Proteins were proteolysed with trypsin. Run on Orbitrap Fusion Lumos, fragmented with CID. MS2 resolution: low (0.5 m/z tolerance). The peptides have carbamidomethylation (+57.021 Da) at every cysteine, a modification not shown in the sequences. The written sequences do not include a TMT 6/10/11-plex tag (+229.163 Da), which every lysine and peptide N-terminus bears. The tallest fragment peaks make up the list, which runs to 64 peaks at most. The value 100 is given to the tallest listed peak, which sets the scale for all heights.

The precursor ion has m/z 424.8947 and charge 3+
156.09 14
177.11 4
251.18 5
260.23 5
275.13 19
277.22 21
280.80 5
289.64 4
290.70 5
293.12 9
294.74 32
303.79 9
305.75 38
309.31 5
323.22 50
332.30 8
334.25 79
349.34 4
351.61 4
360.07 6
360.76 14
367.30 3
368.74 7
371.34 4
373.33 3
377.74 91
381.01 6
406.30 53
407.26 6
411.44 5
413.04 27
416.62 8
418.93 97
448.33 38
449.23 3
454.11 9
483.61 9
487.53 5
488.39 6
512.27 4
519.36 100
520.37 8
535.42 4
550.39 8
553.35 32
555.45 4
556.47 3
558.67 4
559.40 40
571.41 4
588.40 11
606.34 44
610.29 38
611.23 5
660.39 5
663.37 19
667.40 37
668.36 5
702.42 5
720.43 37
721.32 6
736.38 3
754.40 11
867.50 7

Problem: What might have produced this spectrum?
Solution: FAASGGFLHH, 0.99

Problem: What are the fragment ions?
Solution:
m/z 156.09: y1
m/z 293.12: y2
m/z 406.30: y3
m/z 553.35: y4
m/z 277.22: y4^2
m/z 610.29: y5
m/z 305.75: y5^2
m/z 667.40: y6
m/z 334.25: y6^2
m/z 754.40: y7
m/z 377.74: y7^2
m/z 413.04: y8^2
m/z 448.33: b2
m/z 519.36: b3
m/z 606.34: b4
m/z 303.79: b4^2
m/z 663.37: b5
m/z 332.30: b5^2
m/z 720.43: b6
m/z 360.76: b6^2
m/z 867.50: b7
m/z 559.40: b9^2
m/z 275.13: y2-H2O
m/z 736.38: y7-H2O
m/z 588.40: b4-H2O
m/z 323.22: b5-H2O^2
m/z 702.42: b6-H2O
m/z 349.34: a1
m/z 418.93: precursor-H2O^3
m/z 407.26: y3+i
m/z 449.23: b2+i
m/z 520.37: b3+i
m/z 611.23: y5+i
m/z 668.36: y6+i
m/z 721.32: b6+i

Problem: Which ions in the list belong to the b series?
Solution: b2, b3, b4, b5, b6, b7 and b9.

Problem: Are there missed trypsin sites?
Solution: No.

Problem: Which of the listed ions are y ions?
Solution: y1, y2, y3, y4, y5, y6, y7 and y8.

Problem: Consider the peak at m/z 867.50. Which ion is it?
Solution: The ion b7 accounts for m/z 867.50: the first 7 residues (FAASGGF), charge 1+.